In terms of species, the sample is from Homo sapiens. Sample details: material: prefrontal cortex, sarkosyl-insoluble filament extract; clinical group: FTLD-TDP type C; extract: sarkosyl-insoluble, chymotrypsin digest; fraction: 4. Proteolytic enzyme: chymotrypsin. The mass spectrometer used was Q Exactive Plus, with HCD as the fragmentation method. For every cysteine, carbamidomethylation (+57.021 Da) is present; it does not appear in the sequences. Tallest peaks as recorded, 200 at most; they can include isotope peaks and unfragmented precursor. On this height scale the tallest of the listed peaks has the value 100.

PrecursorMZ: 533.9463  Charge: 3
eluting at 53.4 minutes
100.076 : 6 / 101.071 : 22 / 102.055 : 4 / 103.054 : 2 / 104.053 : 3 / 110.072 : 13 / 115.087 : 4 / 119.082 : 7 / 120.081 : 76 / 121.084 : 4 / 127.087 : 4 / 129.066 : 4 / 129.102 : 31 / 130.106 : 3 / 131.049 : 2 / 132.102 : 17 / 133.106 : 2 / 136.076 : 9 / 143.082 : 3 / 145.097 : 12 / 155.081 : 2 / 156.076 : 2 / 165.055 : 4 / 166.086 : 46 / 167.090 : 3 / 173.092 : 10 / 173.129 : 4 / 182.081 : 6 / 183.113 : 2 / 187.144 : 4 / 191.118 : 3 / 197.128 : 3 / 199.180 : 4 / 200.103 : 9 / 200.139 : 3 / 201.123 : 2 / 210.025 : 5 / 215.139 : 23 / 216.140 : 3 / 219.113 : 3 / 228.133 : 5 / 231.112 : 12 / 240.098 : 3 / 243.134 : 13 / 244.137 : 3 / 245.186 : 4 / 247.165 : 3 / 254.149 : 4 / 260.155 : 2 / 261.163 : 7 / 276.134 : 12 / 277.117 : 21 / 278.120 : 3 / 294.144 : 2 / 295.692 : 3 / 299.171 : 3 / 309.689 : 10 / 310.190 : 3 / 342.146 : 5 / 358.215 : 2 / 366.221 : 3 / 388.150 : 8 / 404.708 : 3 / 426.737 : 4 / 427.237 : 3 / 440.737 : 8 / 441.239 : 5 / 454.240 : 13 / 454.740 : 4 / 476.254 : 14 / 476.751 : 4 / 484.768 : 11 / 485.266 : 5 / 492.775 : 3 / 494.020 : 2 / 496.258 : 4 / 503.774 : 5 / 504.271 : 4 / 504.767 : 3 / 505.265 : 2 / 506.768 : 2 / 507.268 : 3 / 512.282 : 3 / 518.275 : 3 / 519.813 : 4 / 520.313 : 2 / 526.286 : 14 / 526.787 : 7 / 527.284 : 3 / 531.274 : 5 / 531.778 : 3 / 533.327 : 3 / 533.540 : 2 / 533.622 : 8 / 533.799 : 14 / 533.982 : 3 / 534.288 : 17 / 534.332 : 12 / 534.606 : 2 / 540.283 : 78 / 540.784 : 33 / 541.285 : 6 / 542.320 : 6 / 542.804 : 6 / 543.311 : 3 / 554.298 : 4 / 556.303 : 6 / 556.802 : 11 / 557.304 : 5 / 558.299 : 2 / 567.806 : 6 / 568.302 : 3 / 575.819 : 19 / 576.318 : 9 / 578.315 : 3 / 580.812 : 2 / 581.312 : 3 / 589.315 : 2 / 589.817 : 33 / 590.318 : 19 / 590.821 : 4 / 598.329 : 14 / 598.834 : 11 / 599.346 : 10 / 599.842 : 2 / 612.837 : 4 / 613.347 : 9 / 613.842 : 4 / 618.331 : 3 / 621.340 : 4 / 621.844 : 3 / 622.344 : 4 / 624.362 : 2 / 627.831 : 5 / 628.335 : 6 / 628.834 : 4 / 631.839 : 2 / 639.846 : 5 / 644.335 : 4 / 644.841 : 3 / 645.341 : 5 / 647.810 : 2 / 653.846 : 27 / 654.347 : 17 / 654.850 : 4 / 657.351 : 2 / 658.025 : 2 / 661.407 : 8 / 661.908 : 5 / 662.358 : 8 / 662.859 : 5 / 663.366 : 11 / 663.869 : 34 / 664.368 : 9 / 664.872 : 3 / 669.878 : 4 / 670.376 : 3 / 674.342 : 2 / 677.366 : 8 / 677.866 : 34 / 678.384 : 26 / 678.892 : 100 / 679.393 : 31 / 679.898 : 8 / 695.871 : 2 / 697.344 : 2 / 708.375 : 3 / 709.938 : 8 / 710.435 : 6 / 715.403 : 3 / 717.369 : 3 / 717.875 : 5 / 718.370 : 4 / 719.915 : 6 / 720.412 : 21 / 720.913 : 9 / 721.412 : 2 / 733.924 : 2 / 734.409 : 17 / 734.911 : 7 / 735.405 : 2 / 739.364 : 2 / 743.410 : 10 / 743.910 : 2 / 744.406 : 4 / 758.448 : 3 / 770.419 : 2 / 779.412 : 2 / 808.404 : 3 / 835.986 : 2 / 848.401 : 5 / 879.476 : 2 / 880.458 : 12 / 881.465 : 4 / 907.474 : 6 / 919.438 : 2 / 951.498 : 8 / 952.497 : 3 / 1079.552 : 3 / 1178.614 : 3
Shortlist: {"ATVSERVHAQVQQF": "99%"}
PTMs: none
Molecular formula: C69H110N22O22
Theoretical neutral mass: 1598.8165 Da
Matched intensity: 35%
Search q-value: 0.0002
Species: Homo sapiens
Observed mass: 1598.817 Da
Interpreted peaks: imm(Q) at 101.071 | imm(E) at 102.055 | imm(H) at 110.072 | imm(F) at 120.081 | imm(F) M+1 at 121.084 | a2 at 145.097 | b2-H2O at 155.081 | y1 at 166.086 | y1 M+1 at 167.090 | b2 at 173.092 | b3-H2O at 254.149 | y2-H2O at 276.134 | y2-NH3 at 277.117 | y2-NH3 M+1 at 278.120 | y2 at 294.144 | int. AQV at 299.171 | b8 2+ at 440.737 | b8 2+ M+1 at 441.239 | b9 2+ at 476.254 | b9 2+ M+1 at 476.751 | b10-H2O 2+ at 531.274 | b10-H2O 2+ M+1 at 531.778 | b10 2+ at 540.283 | b10 2+ M+1 at 540.784 | b10 2+ M+2 at 541.285 | y9 2+ at 556.802 | y9 2+ M+1 at 557.304 | b11-H2O 2+ at 580.812 | b11-H2O 2+ M+1 at 581.312 | b11 2+ at 589.817 | b11 2+ M+1 at 590.318 | b11 2+ M+2 at 590.821 | b6 at 644.335 | b12 2+ at 653.846 | b12 2+ M+1 at 654.347 | b12 2+ M+2 at 654.850 | b13 2+ at 717.875 | b13 2+ M+1 at 718.370 | b7 at 743.410 | b8 at 880.458 | b8 M+1 at 881.465 | b9 at 951.498 | b9 M+1 at 952.497 | b10 at 1079.552